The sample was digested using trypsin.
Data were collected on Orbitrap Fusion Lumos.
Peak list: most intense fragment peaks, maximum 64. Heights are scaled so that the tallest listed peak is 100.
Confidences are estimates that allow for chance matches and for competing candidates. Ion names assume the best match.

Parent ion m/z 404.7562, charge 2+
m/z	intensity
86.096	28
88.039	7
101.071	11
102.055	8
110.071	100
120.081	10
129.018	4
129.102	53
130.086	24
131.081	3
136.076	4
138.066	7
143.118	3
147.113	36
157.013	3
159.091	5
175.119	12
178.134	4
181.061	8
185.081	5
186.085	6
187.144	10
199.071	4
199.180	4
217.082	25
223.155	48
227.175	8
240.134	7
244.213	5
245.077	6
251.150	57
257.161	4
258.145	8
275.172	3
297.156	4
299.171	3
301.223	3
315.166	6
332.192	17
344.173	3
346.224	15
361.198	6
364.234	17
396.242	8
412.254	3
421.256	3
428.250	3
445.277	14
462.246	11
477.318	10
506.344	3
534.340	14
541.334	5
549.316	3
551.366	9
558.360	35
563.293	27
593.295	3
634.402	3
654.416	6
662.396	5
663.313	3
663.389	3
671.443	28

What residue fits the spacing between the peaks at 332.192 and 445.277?
A gap of 113.085 fits leucine or isoleucine (L/I), residue mass 113.084.

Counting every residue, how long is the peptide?
It contains 7 residues.

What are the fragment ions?
y1+	147.113
y2+	275.172
y3+	332.192
y4+	445.277
y5+	558.360
y6+	671.443
b2+	251.150
b3+	364.234
b4+	477.318
b5+	534.340
b6+	662.396
y1-H2O+	129.102
y1-NH3+	130.086
y2-H2O+	257.161
y2-NH3+	258.145
y3-NH3+	315.166
y4-NH3+	428.250
y5-NH3+	541.334
y6-NH3+	654.416
b3-H2O+	346.224
a2+	223.155
a5+	506.344
a6+	634.402
prec-NH3++	396.242
int. GQ	186.085
int. LL-CO	199.180
int. LL	227.175
int. LGQ	299.171
int. LLGQ	412.254
L/I immonium	86.096
Q immonium	101.071
H immonium	110.071

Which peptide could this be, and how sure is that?
HLLLGQK [99%]

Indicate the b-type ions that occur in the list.
b2, b3, b4, b5 and b6.

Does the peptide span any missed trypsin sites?
No.

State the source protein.
60S ribosomal protein L13, putative (EHI_017700, C4M3F3), residues 27 to 33.